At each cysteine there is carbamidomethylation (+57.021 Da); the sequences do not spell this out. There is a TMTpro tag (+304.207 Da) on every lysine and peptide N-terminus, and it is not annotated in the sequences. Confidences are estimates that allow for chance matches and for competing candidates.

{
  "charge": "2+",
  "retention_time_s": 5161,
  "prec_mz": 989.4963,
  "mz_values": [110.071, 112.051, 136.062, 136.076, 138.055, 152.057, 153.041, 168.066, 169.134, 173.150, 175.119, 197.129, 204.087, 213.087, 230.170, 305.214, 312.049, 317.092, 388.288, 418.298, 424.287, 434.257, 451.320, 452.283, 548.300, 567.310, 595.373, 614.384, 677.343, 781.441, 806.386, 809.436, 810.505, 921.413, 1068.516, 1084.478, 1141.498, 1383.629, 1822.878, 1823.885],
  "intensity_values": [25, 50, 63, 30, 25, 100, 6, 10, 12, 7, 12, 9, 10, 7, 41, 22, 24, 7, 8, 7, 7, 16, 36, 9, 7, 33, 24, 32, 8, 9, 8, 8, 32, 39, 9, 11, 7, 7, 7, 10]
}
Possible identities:
1. FDIEGSDEADGSK - 0.99
PTMs: only the fixed ones
From protein: Retinoblastoma-associated protein (RB1, P06400)
Location: 877-889
Organism: Homo sapiens
Precursor neutral mass: 1976.978 Da
Identified fragments: y1 = 451.320 | b2 = 567.310 | y3 = 595.373 | cleaved tag = 305.214 | b7 = 1068.516 | b1 = 452.283 | y5 = 781.441 | b4 = 809.436 | a1 = 424.287 | b10 = 1383.629

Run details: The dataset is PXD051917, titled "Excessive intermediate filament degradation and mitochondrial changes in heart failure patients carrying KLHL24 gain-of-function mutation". Sample source (organism): Homo sapiens. Enzyme: trypsin. Tandem mass spectra were obtained on Orbitrap Exploris 480 by means of HCD fragmentation.